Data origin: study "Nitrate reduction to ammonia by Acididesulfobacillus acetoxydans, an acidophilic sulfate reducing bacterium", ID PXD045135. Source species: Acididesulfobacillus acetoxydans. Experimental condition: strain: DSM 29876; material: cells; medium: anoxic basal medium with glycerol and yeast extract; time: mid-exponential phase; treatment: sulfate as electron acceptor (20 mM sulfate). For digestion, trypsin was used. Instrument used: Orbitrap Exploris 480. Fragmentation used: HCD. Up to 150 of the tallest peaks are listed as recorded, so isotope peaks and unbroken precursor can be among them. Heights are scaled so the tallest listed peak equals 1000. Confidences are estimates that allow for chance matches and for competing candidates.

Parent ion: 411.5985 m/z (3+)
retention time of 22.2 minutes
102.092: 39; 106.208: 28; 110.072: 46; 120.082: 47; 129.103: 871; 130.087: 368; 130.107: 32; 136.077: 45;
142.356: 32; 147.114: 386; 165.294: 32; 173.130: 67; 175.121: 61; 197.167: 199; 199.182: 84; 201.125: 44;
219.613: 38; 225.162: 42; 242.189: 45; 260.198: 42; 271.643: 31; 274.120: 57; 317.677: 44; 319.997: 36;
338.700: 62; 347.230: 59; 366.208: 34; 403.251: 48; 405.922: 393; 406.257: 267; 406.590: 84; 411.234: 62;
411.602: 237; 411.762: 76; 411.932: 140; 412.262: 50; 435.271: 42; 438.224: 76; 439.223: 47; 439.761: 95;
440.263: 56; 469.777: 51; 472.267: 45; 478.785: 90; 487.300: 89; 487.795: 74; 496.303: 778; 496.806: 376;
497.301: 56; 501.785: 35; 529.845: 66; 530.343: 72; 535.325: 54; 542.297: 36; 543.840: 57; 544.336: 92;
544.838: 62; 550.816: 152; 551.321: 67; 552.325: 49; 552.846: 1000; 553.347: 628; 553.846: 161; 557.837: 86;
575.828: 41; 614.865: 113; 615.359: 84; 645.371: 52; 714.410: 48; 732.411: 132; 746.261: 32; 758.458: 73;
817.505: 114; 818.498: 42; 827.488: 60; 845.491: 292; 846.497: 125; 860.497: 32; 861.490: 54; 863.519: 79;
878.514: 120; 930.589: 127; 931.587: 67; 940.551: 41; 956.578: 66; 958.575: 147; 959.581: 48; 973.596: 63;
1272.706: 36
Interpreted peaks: [(147.114, "y1"), (260.198, "y2"), (347.230, "y3"), (878.514, "y7"), (439.761, "y7^2"), (496.303, "y8^2"), (552.846, "y9^2"), (242.189, "b2"), (973.596, "b8"), (487.300, "b8^2"), (543.840, "b9^2"), (129.103, "y1-H2O"), (130.087, "y1-NH3"), (860.497, "y7-H2O"), (861.490, "y7-NH3"), (487.795, "y8-NH3^2"), (544.336, "y9-NH3^2"), (225.162, "b2-NH3"), (435.271, "b7-NH3^2"), (478.785, "b8-NH3^2"), (535.325, "b9-NH3^2"), (405.922, "precursor-NH3^3"), (411.602, "precursor^3"), (173.130, "internal SL-CO"), (201.125, "internal SL"), (120.082, "imm(F)"), (130.107, "y1-H2O+i"), (406.257, "precursor-NH3^3+i"), (406.590, "precursor-NH3^3+2i"), (411.932, "precursor^3+i"), (412.262, "precursor^3+2i"), (440.263, "y7^2+i"), (496.806, "y8^2+i"), (544.838, "y9-NH3^2+i"), (553.347, "y9^2+i"), (553.846, "y9^2+2i")]
Putative peptide: KLLFRVESLK 99%
Mods: none; Elemental formula: C58H101N15O14; Theoretical neutral mass: 1231.7652 Da; Precursor mass error: +6.8 ppm; Intensity explained: 66%; Bonds covered: 6 of 9; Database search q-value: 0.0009; Source protein: Serine--tRNA ligase (serS, A0A8S0W1T1); Protein positions: 39-48; Taxon: Acididesulfobacillus acetoxydans; Precursor neutral mass: 1231.774 Da